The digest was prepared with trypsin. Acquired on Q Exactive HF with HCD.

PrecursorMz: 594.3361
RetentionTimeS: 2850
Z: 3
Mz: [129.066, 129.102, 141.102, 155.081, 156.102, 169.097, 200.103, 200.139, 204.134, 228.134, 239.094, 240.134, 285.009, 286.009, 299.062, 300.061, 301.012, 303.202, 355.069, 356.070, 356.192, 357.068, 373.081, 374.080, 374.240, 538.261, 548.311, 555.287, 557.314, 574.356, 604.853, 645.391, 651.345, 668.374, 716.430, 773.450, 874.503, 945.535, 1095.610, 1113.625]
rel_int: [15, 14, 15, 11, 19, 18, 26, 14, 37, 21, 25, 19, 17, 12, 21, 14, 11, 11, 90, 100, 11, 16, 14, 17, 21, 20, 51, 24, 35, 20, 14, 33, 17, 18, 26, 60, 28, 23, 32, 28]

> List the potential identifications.
GAAQNIIPAATGAAK[Lactyl]AVGK
ID confidence: 0.90

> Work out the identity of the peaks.
b2 (129.066) | y1-H2O (129.102) | internal-PA-CO (141.102) | internal-PA (169.097) | b3 (200.103) | internal-NI-CO (200.139) | y2 (204.134) | internal-NI (228.134) | internal-PAA (240.134) | y3 (303.202) | internal-QNI (356.192) | y4 (374.240) | b6-NH3 (538.261) | y12-H2O^2 (548.311) | b6 (555.287) | y12^2 (557.314) | y5 (574.356) | y13-H2O^2 (604.853) | y6 (645.391) | b7-NH3 (651.345) | b7 (668.374) | y7 (716.430) | y8 (773.450) | y9 (874.503) | y10 (945.535) | y12-H2O (1095.610) | y12 (1113.625)

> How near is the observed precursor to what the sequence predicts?
With a calculated m/z of 594.3354, the error comes to +1.2 ppm.

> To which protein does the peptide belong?
Glyceraldehyde-3-phosphate dehydrogenase (LOC113206897, A0A6J1SCP8, Frankliniella occidentalis), residues 198 to 216.

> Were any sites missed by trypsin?
No missed cleavages.

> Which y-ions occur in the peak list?
y2, y3, y4, y5, y6, y7, y8, y9, y10 and y12.